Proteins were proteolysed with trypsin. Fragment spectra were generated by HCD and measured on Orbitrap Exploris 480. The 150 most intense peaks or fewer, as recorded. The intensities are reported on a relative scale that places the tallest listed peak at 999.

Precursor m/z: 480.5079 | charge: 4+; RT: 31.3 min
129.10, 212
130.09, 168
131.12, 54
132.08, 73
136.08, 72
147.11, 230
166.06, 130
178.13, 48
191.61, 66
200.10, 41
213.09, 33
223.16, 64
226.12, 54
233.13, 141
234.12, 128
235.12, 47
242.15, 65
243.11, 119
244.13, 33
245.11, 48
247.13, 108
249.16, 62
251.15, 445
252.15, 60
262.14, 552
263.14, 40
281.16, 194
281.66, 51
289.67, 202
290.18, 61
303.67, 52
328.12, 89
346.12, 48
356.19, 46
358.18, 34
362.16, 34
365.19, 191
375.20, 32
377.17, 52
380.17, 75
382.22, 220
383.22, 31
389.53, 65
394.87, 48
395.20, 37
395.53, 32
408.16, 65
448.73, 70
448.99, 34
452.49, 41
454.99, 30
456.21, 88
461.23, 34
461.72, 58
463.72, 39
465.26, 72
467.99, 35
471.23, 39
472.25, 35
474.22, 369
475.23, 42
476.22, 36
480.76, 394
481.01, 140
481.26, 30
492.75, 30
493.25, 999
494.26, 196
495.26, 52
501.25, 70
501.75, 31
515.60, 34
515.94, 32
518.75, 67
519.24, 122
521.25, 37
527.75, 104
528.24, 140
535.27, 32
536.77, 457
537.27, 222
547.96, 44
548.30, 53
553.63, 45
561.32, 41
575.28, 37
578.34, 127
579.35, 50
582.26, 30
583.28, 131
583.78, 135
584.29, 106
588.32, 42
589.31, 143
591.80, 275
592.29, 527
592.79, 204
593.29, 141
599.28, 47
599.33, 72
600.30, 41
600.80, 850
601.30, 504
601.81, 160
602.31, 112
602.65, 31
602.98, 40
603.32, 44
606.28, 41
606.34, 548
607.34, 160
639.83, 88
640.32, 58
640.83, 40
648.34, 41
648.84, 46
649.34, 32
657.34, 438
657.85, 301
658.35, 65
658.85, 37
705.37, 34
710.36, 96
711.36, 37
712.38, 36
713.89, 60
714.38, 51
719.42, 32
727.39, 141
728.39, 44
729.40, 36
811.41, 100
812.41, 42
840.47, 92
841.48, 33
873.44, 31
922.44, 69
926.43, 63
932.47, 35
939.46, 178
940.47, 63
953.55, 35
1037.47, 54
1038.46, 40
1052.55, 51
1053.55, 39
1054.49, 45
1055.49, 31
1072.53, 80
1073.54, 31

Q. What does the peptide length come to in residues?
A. Residue count: 16.

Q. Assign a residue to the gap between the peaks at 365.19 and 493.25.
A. The match is glutamine (Q): gap 128.06, residue mass 128.06.

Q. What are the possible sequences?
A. LHNQLLQAQRDKPDDK
Est. probability: 99%
Competing matches: none close

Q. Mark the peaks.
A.
ion	m/z
y1-H2O	129.10
y1-NH3	130.09
y1	147.11
internal-QA	200.10
internal-PD	213.09
a2	223.16
internal-QL	242.15
internal-NQ	243.11
y2-H2O	244.13
y2-NH3	245.11
b4 2+	247.13
b2	251.15
b2 13C	252.15
y2	262.14
y2 13C	263.14
b5 2+	303.67
internal-PDD	328.12
internal-NQL	356.19
y9 3+	358.18
b3	365.19
y3	377.17
internal-HNQ	380.17
y4-H2O	456.21
a4	465.26
internal-AQRD	471.23
y4	474.22
y4 13C	475.23
b4-NH3	476.22
y8-NH3 2+	492.75
b4	493.25
b4 13C	494.26
b4 13C2	495.26
y8 2+	501.25
y8 2+ 13C	501.75
y9 2+	536.77
y9 2+ 13C	537.27
a5	578.34
a5 13C	579.35
b5-H2O	588.32
b5-NH3	589.31
y10-H2O 2+	591.80
y10-NH3 2+	592.29
y10-NH3 2+ 13C	592.79
y10-NH3 2+ 13C2	593.29
y10 2+	600.80
y10 2+ 13C	601.30
y10 2+ 13C2	601.81
b5	606.34
b5 13C	607.34
y11-H2O 2+	648.34
y11-H2O 2+ 13C	648.84
y11-H2O 2+ 13C2	649.34
y11 2+	657.34
y11 2+ 13C	657.85
y11 2+ 13C2	658.35
y11 2+ 13C3	658.85
y12-NH3 2+	705.37
y12 2+	713.89
b6	719.42
y7	873.44
y9	1072.53
y9 13C	1073.54

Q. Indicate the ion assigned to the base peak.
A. The peak at m/z 493.25 is assigned to b4, which represents the first 4 residues (LHNQ), charge 1+.

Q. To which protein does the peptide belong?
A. CCR4-NOT transcription complex subunit 4 (LOC113498099, A0A7E5VZN5), residues 240 to 255.